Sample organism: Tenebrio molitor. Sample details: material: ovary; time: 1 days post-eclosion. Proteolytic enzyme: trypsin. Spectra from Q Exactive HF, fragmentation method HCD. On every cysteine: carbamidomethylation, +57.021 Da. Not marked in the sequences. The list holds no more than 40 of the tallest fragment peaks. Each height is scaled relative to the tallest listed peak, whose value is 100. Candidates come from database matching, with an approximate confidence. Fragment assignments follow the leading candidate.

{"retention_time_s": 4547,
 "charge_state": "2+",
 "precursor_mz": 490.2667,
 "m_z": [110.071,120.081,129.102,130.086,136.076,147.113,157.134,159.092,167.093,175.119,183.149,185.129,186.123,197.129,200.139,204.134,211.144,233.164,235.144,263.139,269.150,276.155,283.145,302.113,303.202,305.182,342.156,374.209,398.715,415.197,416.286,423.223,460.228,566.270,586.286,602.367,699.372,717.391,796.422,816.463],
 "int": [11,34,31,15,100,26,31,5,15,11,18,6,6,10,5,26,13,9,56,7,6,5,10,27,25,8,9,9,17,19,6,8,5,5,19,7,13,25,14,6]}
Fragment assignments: 147.113 -> y1 +K; 204.134 -> y2 +G; 303.202 -> y3 +V; 416.286 -> y4 +I; 602.367 -> y5 +W; 717.391 -> y6 +D; 816.463 -> y7 +V; 263.139 -> b2 +YV; 129.102 -> y1-H2O; 130.086 -> y1-NH3; 186.123 -> y2-H2O; 235.144 -> a2; 302.113 -> internal DW; 415.197 -> internal DWI; 136.076 -> Imm-Y; 159.092 -> Imm-W
Top candidate: YVDWIVGK [0.99]
Chemical formula: C48H70N10O12 | Calculated mass: 978.5175 Da | Intensity explained: 57% | Order not fixed by the main ion series: none